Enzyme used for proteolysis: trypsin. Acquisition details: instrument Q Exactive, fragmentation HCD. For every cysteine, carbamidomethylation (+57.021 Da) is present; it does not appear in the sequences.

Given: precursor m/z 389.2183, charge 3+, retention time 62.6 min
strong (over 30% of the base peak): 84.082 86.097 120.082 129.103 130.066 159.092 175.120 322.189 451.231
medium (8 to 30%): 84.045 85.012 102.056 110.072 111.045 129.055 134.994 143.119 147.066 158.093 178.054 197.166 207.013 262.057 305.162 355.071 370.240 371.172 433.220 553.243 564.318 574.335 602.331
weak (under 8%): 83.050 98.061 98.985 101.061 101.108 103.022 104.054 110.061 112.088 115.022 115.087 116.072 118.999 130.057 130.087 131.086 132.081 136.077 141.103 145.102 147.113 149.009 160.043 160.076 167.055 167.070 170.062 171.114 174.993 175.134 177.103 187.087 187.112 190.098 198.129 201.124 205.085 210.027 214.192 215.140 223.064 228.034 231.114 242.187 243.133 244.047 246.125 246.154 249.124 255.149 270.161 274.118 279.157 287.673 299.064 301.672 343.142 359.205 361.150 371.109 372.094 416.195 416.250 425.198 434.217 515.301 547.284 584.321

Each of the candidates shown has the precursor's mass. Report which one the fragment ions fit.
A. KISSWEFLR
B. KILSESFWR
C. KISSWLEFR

Option C. Series b and y, matched ions: 6 for A, 2 for B and 8 for C.

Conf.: very strong, 99%
Peak assignments: 84.045 [imm E-H2O] | 84.082 [imm K-NH3] | 86.097 [imm L/I] | 101.108 [a1] | 102.056 [imm E] | 112.088 [imm R-NH3] | 120.082 [imm F] | 158.093 [y1-NH3] | 159.092 [imm W] | 175.120 [y1] | 214.192 [a2] | 242.187 [b2] | 301.672 [b5^2] | 305.162 [y2-NH3] | 322.189 [y2] | 343.142 [int. SSW-H2O] | 361.150 [int. SSW] | 416.250 [b4] | 433.220 [y3-H2O] | 451.231 [y3] | 547.284 [y4-NH3] | 564.318 [y4] | 574.335 [a5] | 584.321 [b5-H2O] | 602.331 [b5]